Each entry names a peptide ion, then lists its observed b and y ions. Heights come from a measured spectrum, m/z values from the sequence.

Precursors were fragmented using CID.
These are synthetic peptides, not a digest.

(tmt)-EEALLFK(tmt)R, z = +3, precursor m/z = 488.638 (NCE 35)
175.119 17 y(1)
340.226 7 y(3)^2
359.213 28 b(1)
396.768 7 y(4)^2
453.310 3 y(5)^2
488.829 3 y(6)^2
553.350 21 y(7)^2
559.292 41 b(3)
645.397 100 b(7)^2
672.377 66 b(4)
679.445 3 y(3)
785.461 24 b(5)
932.529 7 b(6)

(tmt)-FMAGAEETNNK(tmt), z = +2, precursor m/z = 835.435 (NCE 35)
376.276 41 y(1)
377.239 83 b(1)
490.319 20 y(2)
508.279 88 b(2)
546.280 7 y(8)^2
579.316 73 b(3)
604.362 32 y(3)
636.338 41 b(4)
705.409 63 y(4)
707.375 59 b(5)
963.494 39 y(6)
965.460 49 b(7)
1034.532 24 y(7)
1066.508 17 b(8)
1091.553 100 y(8)
1162.590 85 y(9)
1180.551 15 b(9)
1293.631 71 y(10)
1294.594 66 b(10)

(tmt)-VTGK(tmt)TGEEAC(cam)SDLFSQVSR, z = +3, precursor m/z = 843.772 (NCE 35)
262.151 3 y(2)
329.239 21 b(1)
361.219 4 y(3)
362.193 1 y(6)^2
422.786 13 b(4)^2
430.286 9 b(2)
473.310 10 b(5)^2
476.248 2 y(8)^2
487.308 7 b(3)
489.278 8 y(4)
501.821 17 b(6)^2
566.342 97 b(7)^2
576.310 25 y(5)
599.780 2 y(10)^2
630.864 82 b(8)^2
635.298 1 y(11)^2
666.382 39 b(9)^2
699.820 2 y(12)^2
723.378 29 y(6)
746.398 44 b(10)^2
764.341 2 y(13)^2
789.914 23 b(11)^2
792.852 8 y(14)^2
836.462 68 y(7)
847.427 74 b(12)^2
903.969 35 b(13)^2
945.613 3 b(5)
951.489 16 y(8)
977.503 43 b(14)^2
1002.635 3 b(6)
1021.019 12 b(15)^2
1022.004 17 y(16)^2
1038.521 25 y(9)
1050.515 31 y(17)^2
1085.049 26 b(16)^2
1101.039 100 y(18)^2
1131.677 5 b(7)
1134.583 18 b(17)^2
1178.099 47 b(18)^2
1198.552 25 y(10)
1260.720 4 b(8)
1269.589 30 y(11)
1331.757 4 b(9)
1398.632 18 y(12)
1527.674 2 y(13)
1584.696 7 y(14)
1685.744 5 y(15)

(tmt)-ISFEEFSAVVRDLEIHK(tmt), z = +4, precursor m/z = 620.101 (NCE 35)
257.171 30 y(2)^2
313.713 31 y(3)^2
376.276 36 y(1)
378.234 1 y(4)^2
430.286 3 b(2)
434.776 25 y(5)^2
470.287 2 y(10)^3
499.298 9 y(11)^3
513.335 26 y(2)
548.321 18 y(12)^3
577.355 7 b(3)
591.335 6 y(13)^3
626.419 4 y(3)
669.409 18 y(9)^2
683.372 1 y(15)^3
701.375 14 b(16)^3
704.927 24 y(10)^2
706.397 18 b(4)
712.383 6 y(16)^3
748.443 36 y(11)^2
805.425 55 b(12)^2
821.978 7 y(12)^2
835.440 22 b(5)
861.967 10 b(13)^2
886.499 3 y(13)^2
926.488 100 b(14)^2
982.508 1 b(6)
983.572 48 y(6)
1140.578 1 b(8)

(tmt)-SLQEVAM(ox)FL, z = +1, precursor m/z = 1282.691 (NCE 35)
430.286 6 b(2)
558.345 22 b(3)
687.387 74 b(4)
786.456 92 b(5)
853.412 1 y(7)
857.493 100 b(6)
966.496 1 y(8)
1004.528 59 b(7)
1151.597 77 b(8)

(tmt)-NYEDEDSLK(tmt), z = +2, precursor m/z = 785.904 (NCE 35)
344.213 12 b(1)
376.276 24 y(1)
489.360 6 y(2)
507.276 9 b(2)
576.392 100 y(3)
636.319 18 b(3)
691.419 13 y(4)
751.346 69 b(4)
820.461 47 y(5)
880.389 12 b(5)
935.488 20 y(6)
995.416 98 b(6)
1064.531 16 y(7)
1082.448 9 b(7)
1195.532 10 b(8)
1227.594 15 y(8)

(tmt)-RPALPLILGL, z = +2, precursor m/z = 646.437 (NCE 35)
302.207 2 y(3)
382.753 7 b(5)^2
386.271 3 b(1)
439.295 27 b(6)^2
495.837 81 b(7)^2
552.379 100 b(8)^2
554.361 2 b(3)
580.889 59 b(9)^2
625.428 5 y(6)
667.445 10 b(4)
877.582 16 b(6)
906.602 2 y(9)
990.666 23 b(7)
1103.750 3 b(8)
1160.772 1 b(9)

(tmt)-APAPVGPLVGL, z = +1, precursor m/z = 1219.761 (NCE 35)
398.260 2 b(2)
469.297 17 b(3)
498.329 4 y(5)
555.350 8 y(6)
566.350 2 b(4)
665.418 39 b(5)
722.440 21 b(6)
751.471 46 y(8)
819.493 1 b(7)
822.508 2 y(9)
919.561 78 y(10)
932.577 29 b(8)
1031.645 100 b(9)
1088.667 23 b(10)

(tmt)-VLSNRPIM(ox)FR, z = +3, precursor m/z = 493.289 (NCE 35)
175.119 6 y(1)
322.187 5 y(2)
329.239 9 b(1)
340.183 6 y(5)^2
400.253 100 b(5)^2
418.234 3 y(6)^2
442.323 17 b(2)
448.779 4 b(6)^2
469.223 6 y(3)
475.255 10 y(7)^2
505.321 13 b(7)^2
518.771 4 y(8)^2
529.355 10 b(3)
575.313 11 y(9)^2
578.839 20 b(8)^2
582.307 3 y(4)
643.398 8 b(4)
652.373 21 b(9)^2
679.360 34 y(5)